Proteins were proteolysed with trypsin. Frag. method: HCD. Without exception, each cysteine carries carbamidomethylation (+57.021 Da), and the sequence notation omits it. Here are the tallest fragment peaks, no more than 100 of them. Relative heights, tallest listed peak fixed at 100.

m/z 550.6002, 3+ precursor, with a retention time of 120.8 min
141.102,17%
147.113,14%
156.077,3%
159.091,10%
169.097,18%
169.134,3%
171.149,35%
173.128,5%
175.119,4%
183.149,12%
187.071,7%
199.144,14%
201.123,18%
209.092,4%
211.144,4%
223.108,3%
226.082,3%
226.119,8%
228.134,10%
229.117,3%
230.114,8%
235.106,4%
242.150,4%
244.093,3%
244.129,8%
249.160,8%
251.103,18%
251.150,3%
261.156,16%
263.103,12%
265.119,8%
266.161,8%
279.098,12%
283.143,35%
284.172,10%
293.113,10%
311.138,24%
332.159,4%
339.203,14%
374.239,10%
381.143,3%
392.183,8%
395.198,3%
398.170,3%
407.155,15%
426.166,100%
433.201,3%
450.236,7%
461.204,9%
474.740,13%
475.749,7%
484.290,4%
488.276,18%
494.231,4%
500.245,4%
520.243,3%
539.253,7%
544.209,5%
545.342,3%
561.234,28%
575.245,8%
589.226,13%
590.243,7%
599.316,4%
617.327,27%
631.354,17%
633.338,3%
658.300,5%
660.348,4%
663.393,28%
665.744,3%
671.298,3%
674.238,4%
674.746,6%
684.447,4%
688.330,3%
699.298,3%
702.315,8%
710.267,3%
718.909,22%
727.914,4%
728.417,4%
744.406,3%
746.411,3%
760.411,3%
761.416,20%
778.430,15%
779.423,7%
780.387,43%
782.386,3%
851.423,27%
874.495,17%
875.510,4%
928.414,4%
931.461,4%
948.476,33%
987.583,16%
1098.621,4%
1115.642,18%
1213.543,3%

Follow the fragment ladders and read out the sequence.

Precursor m/z 550.6002 at 3+ works out to 1648.779 Da neutral mass.

y-ion series, C-terminus onward, starting at 19.018 (water plus a proton):
y1 147.113: +128.095 = K
y2 261.156: +114.043 = N
y3 374.239: +113.083 = L/I
y4 488.276: +114.037 = N
y5 617.327: +129.051 = E
y6 780.387: +163.060 = Y
y7 851.423: +71.036 = A
y8 948.476: +97.053 = P
How far from the last y ion to MH+? 701.31 = residues not identified by this step

b series | from N-terminus | start H+ (1.007):
b2 311.138: +310.131 = a gap consistent with F + Y
b3 426.166: +115.028 = D
b4 589.226: +163.060 = Y
b5 702.315: +113.089 = L/I

That gives [310.131 Da]DYLPAYENLNK; these steps do not settle the rest. Leu and Ile weigh the same, so both are written L.

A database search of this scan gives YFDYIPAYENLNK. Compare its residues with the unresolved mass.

- YF: calculated 310.132, observed 310.131
The peptide's calculated mass is 1648.777 Da.

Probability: 99%
Matched peaks: 147.113 y1, 261.156 y2, 374.239 y3, 488.276 y4, 617.327 y5, 780.387 y6, 851.423 y7, 948.476 y8, 474.740 y8(2+), 311.138 b2, 426.166 b3, 589.226 b4, 702.315 b5, 244.129 y2-17, 599.316 y5-18, 931.461 y8-17, 283.143 a2, 398.170 a3, 561.234 a4, 332.159 internal PAY, 392.183 internal DYI, 407.155 internal YEN, 461.204 internal PAYE, 520.243 internal YENL, 575.245 internal PAYEN, 688.330 internal PAYENL